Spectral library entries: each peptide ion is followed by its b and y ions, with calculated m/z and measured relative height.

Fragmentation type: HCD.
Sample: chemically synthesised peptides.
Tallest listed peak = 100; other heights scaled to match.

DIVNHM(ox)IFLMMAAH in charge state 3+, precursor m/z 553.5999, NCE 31
<pre>
#1 156.077 <100> <y1>
#2 227.114 <25> <y2>
#3 229.118 <27> <b2>
#4 280.620 <3> <y5 2+>
#5 298.151 <18> <y3>
#6 363.666 <4> <b6 2+>
#7 420.208 <5> <b7 2+>
#8 429.191 <34> <y4>
#9 560.232 <44> <y5>
#10 579.289 <4> <b5>
#11 609.285 <10> <y10 2+>
#12 666.307 <5> <y11 2+>
#13 673.316 <31> <y6>
#14 715.841 <18> <y12 2+>
#15 716.843 <8> <b12 2+>
#16 726.324 <21> <b6>
#17 820.384 <12> <y7>
#18 839.408 <35> <b7>
#19 933.469 <4> <y8>
#20 986.476 <19> <b8>
#21 1099.560 <8> <b9>
</pre>

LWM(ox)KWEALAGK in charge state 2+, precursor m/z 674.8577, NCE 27
<pre>
#1 147.113 <57> <y1>
#2 204.134 <69> <y2>
#3 275.171 <63> <y3>
#4 300.171 <71> <b2>
#5 388.255 <17> <y4>
#6 447.206 <27> <b3>
#7 459.293 <31> <y5>
#8 481.234 <3> <b7 2+>
#9 525.276 <93> <y9 2+>
#10 537.776 <2> <b8 2+>
#11 573.294 <3> <b9 2+>
#12 575.301 <11> <b4>
#13 588.335 <30> <y6>
#14 601.805 <9> <b10 2+>
#15 618.316 <100> <y10 2+>
#16 761.380 <9> <b5>
#17 774.414 <86> <y7>
#18 890.423 <9> <b6>
#19 902.509 <85> <y8>
#20 961.460 <12> <b7>
#21 1049.545 <62> <y9>
#22 1074.544 <12> <b8>
#23 1145.581 <17> <b9>
#24 1202.603 <19> <b10>
#25 1235.624 <2> <y10>
</pre>

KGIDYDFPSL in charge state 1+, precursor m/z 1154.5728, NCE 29
<pre>
#1 219.134 <1> <y2>
#2 299.208 <4> <b3>
#3 316.187 <18> <y3>
#4 414.235 <17> <b4>
#5 463.255 <7> <y4>
#6 577.298 <18> <b5>
#7 692.325 <52> <b6>
#8 741.345 <2> <y6>
#9 839.393 <100> <b7>
#10 856.372 <1> <y7>
#11 936.446 <8> <b8>
#12 1023.478 <8> <b9>
#13 1026.478 <2> <y9>
</pre>

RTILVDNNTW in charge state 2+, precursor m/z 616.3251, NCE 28
<pre>
#1 205.097 <68> <y1>
#2 258.156 <3> <b2>
#3 292.200 <2> <b5 2+>
#4 306.145 <42> <y2>
#5 349.713 <1> <b6 2+>
#6 371.240 <17> <b3>
#7 420.188 <2> <y3>
#8 463.756 <20> <b8 2+>
#9 484.324 <44> <b4>
#10 514.280 <52> <b9 2+>
#11 534.231 <1> <y4>
#12 583.393 <100> <b5>
#13 649.258 <3> <y5>
#14 698.420 <40> <b6>
#15 748.326 <2> <y6>
#16 812.462 <41> <b7>
#17 861.410 <1> <y7>
#18 926.505 <82> <b8>
#19 1027.553 <97> <b9>
</pre>

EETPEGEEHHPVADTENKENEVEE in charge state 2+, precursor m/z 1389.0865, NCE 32
<pre>
#1 259.092 <23> <b2>
#2 876.395 <22> <y7>
#3 990.437 <19> <y8>
#4 1038.401 <45> <b9>
#5 1079.962 <16> <b19 2+>
#6 1096.472 <22> <y19 2+>
#7 1136.983 <15> <b20 2+>
#8 1175.460 <100> <b10>
#9 1201.504 <47> <b21 2+>
#10 1209.520 <47> <y21 2+>
#11 1220.528 <29> <y10>
#12 1251.039 <39> <b22 2+>
#13 1260.044 <17> <y22 2+>
#14 1315.560 <29> <b23 2+>
#15 1371.581 <49> <b12>
#16 1406.592 <14> <y12>
#17 1557.645 <20> <b14>
#18 1602.713 <48> <y14>
#19 1739.772 <11> <y15>
</pre>

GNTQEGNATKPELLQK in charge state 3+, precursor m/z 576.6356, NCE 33
<pre>
#1 147.113 <44> <y1>
#2 172.072 <42> <b2>
#3 273.119 <18> <b3>
#4 275.171 <12> <y2>
#5 364.221 <16> <y6 2+>
#6 388.255 <11> <y3>
#7 428.269 <7> <y7 2+>
#8 501.340 <15> <y4>
#9 514.311 <5> <y9 2+>
#10 599.843 <52> <y11 2+>
#11 664.364 <86> <y12 2+>
#12 727.435 <100> <y6>
#13 778.918 <31> <y14 2+>
#14 855.530 <16> <y7>
#15 956.578 <13> <y8>
</pre>

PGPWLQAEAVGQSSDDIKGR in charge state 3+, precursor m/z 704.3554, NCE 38
<pre>
#1 155.081 <43> <b2>
#2 175.119 <26> <y1>
#3 232.140 <35> <y2>
#4 237.163 <8> <y4 2+>
#5 252.134 <10> <b3>
#6 294.677 <4> <y5 2+>
#7 352.190 <5> <y6 2+>
#8 360.235 <39> <y3>
#9 395.706 <15> <y7 2+>
#10 438.214 <48> <b4>
#11 439.222 <23> <y8 2+>
#12 473.319 <64> <y4>
#13 531.762 <15> <y10 2+>
#14 551.298 <60> <b5>
#15 581.297 <6> <y11 2+>
#16 588.346 <55> <y5>
#17 616.815 <3> <y12 2+>
#18 679.356 <46> <b6>
#19 681.336 <4> <y13 2+>
#20 703.373 <26> <y6>
#21 750.393 <29> <b7>
#22 790.405 <53> <y7>
#23 877.437 <100> <y8>
#24 879.436 <42> <b8>
#25 950.473 <38> <b9>
#26 1005.496 <16> <y9>
#27 1049.542 <5> <b10>
#28 1062.517 <98> <y10>
#29 1161.586 <18> <y11>
#30 1232.623 <15> <y12>
#31 1361.666 <6> <y13>
#32 1432.703 <7> <y14>
</pre>

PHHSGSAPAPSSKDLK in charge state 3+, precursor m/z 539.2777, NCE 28
<pre>
#1 235.119 <63> <b2>
#2 260.197 <65> <y2>
#3 337.654 <42> <b7 2+>
#4 386.180 <52> <b8 2+>
#5 387.721 <87> <y7 2+>
#6 421.699 <59> <b9 2+>
#7 622.828 <40> <y13 2+>
#8 678.818 <60> <b14 2+>
#9 691.357 <53> <y14 2+>
#10 774.436 <100> <y7>
#11 842.390 <61> <b9>
</pre>

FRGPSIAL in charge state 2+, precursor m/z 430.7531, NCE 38
<pre>
#1 132.102 <100> <y1>
#2 203.139 <41> <y2>
#3 304.177 <20> <b2>
#4 361.198 <8> <b3>
#5 458.251 <1> <b4>
#6 545.283 <92> <b5>
#7 658.367 <50> <b6>
#8 729.404 <20> <b7>
</pre>

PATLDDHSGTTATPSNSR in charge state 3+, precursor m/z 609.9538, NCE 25
<pre>
#1 169.097 <29> <b2>
#2 175.119 <1> <y1>
#3 262.151 <1> <y2>
#4 270.145 <10> <b3>
#5 280.643 <31> <y5 2+>
#6 331.167 <12> <y6 2+>
#7 375.674 <9> <b7 2+>
#8 383.229 <2> <b4>
#9 417.209 <1> <y8 2+>
#10 419.190 <11> <b8 2+>
#11 447.701 <6> <b9 2+>
#12 463.226 <4> <y4>
#13 467.733 <1> <y9 2+>
#14 498.225 <15> <b10 2+>
#15 548.749 <18> <b11 2+>
#16 560.279 <100> <y5>
#17 584.267 <25> <b12 2+>
#18 608.289 <6> <y12 2+>
#19 613.283 <5> <b6>
#20 634.791 <36> <b13 2+>
#21 661.326 <31> <y6>
#22 665.803 <9> <y13 2+>
#23 683.318 <1> <b14 2+>
#24 723.316 <8> <y14 2+>
#25 732.363 <16> <y7>
#26 750.342 <3> <b7>
#27 779.858 <9> <y15 2+>
#28 827.371 <1> <b17 2+>
#29 830.382 <44> <y16 2+>
#30 833.411 <8> <y8>
#31 837.374 <1> <b8>
#32 865.901 <20> <y17 2+>
#33 894.395 <1> <b9>
#34 934.459 <2> <y9>
#35 991.480 <5> <y10>
#36 995.443 <2> <b10>
#37 1078.512 <4> <y11>
#38 1096.491 <1> <b11>
#39 1167.528 <3> <b12>
#40 1268.575 <3> <b13>
</pre>